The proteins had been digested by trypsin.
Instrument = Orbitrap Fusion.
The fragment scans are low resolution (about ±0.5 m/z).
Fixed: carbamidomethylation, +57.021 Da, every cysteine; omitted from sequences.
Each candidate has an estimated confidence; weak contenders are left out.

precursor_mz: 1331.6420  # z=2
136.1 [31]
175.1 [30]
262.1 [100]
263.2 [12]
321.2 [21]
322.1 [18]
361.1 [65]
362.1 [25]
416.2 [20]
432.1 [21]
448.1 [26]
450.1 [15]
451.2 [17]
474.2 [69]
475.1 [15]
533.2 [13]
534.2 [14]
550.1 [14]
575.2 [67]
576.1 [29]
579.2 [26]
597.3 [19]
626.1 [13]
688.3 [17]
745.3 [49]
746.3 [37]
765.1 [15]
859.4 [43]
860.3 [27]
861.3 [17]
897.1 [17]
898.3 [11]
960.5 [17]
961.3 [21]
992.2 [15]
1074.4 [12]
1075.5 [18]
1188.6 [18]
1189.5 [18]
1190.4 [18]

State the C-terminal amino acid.
R, that is, arginine.

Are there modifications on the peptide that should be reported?
No modifications to list.

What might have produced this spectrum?
GAGYTFGQDISETFNNTNGLTLVSR
Match confidence: 99%

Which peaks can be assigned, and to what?
262.1	y2
474.2	y4
575.2	y5
361.1	y3
745.3	y7
859.4	y8
136.1	imm. Y
175.1	y1
576.1	y5 13C
860.3	y8 13C
579.2	b6-H2O
432.1	b5-H2O
597.3	b6
1188.6	y11
960.5	y9
688.3	y6
475.1	y4 13C
450.1	b5
765.1	b8-NH3
1074.4	y10